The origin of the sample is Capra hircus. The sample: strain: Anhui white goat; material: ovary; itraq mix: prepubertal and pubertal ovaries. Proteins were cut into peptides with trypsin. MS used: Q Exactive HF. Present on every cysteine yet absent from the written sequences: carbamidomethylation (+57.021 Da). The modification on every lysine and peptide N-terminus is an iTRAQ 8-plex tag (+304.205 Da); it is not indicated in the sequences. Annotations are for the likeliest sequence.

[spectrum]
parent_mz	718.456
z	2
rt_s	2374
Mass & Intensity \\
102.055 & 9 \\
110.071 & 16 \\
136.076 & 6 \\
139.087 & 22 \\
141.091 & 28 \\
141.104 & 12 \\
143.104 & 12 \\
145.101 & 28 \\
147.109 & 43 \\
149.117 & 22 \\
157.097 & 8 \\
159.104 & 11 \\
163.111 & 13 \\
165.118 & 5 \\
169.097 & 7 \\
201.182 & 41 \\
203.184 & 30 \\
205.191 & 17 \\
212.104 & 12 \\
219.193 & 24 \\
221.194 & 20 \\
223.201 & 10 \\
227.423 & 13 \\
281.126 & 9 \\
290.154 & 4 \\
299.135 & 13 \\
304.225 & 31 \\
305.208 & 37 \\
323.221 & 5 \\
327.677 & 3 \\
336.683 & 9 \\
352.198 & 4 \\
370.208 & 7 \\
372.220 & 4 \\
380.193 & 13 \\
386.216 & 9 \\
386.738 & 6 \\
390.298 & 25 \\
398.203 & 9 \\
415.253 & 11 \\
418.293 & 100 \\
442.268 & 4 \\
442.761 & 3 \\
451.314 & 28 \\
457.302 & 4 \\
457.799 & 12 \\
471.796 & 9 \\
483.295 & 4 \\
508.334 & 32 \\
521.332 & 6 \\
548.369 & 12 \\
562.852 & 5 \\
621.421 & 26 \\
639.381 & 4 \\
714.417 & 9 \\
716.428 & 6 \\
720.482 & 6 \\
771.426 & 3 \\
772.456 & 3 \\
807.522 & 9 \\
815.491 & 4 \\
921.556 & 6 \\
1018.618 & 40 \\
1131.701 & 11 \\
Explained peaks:
b1	418.29
y7	1018.62
intact tag	305.21
y2	508.33
y1	451.31
y3	621.42
a1	390.30
PNS internal	299.14
PNSV internal	398.20
y5	807.52
y4	720.48
y6	921.56
b4	716.43
b5	815.49
Candidates:
  LPNSVLGK [0.99]
Matched intensity: 36%
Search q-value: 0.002
Order taken from the database: none